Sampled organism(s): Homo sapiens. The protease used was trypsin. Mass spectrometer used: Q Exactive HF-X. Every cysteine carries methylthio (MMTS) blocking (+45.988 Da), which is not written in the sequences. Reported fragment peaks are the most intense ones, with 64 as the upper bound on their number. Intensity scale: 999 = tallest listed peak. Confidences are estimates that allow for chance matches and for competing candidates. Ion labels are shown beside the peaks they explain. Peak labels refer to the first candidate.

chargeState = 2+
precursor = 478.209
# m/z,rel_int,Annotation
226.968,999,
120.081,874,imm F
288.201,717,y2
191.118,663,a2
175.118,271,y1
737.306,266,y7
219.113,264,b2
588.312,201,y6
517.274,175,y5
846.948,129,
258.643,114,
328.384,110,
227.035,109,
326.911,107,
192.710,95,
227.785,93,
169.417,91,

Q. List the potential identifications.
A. AFCAGGDIR
Confidence in the match: firm